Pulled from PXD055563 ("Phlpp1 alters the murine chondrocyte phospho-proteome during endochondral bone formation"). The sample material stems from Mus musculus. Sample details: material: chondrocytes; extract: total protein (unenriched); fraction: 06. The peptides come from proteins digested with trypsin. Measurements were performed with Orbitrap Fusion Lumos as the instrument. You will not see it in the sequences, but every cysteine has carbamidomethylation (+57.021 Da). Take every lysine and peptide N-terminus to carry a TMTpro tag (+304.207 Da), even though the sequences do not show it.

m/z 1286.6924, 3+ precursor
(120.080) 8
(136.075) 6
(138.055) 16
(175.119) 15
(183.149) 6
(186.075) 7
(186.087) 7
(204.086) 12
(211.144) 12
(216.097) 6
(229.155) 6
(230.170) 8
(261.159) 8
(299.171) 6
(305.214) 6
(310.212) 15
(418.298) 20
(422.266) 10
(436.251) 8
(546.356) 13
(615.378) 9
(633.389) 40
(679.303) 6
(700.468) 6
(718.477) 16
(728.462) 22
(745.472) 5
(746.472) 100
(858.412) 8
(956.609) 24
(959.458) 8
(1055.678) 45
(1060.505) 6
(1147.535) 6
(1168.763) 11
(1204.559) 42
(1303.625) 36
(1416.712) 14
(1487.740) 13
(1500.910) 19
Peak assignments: y1 +R (175.119); y7 (858.412); y8 +T (959.458); y9 +T (1060.505); y10 +S (1147.535); y11 +G (1204.559); y12 +V (1303.625); y13 +I (1416.712); y14 +A (1487.740); b1 +I (418.298); b2 +Q (546.356); b3 +S (633.389); b4 +I (746.472); b6 +PL (956.609); b7 +V (1055.678); b8 +I (1168.763); b11 +GQF (1500.910); b3-H2O (615.378); b4-H2O (728.462); a4 (718.477); int. IP-CO (183.149); int. GQ (186.087); int. IP (211.144); int. QS (216.097); int. FL (261.159); int. IGQ (299.171); int. PLV (310.212); immonium F (120.080); immonium Y (136.075); cleaved tag (305.214)
What it could be:
#1 IQSIPLVIGQFLEAVDQNTAIVGSTTGSNYYVR 0.99
Formula: C167[13C]7H278N42[15N]2O54 | Monoisotopic mass: 3857.0536 Da | Explained intensity: 87% | Cleavages seen: 17 of 32 | Precursor neutral mass: 3857.055 Da